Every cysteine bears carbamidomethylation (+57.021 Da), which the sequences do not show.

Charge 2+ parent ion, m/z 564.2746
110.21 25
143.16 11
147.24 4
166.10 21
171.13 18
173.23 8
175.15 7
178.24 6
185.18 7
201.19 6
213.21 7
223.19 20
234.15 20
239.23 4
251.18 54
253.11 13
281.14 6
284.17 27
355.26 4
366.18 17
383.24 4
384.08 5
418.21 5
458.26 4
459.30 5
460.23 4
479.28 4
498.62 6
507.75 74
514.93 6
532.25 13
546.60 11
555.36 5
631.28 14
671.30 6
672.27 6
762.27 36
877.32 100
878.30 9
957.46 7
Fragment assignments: Imm-H at 110.21; y(1) at 175.15; a(2) at 223.19; b(2)-NH3 at 234.15; b(2) at 251.18; b(3) at 366.18; y(3) at 418.21; b(4)-H2O at 479.28; y(8)^2 at 507.75; y(4) at 532.25; prec-H2O^2 at 555.36; y(5) at 631.28; y(6) at 762.27; y(7) at 877.32; y(7) 13C at 878.30
Leading candidate: LHDMVNWGR
ID confidence: 99%
PTMs: none
Chemical formula: C49H74N16O13S
Theoretical neutral mass: 1126.5342 Da
Matched intensity: 66%
Bond coverage: 7 of 8
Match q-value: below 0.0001
Neutral mass: 1126.535 Da
Stretches of unproven order: W7-G8

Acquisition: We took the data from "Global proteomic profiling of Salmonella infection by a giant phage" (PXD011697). The sample is from Salmonella phage SPN3US. Digestion: trypsin. The spectra were recorded on Orbitrap Fusion Lumos. Fragment m/z values are accurate only to about 0.5.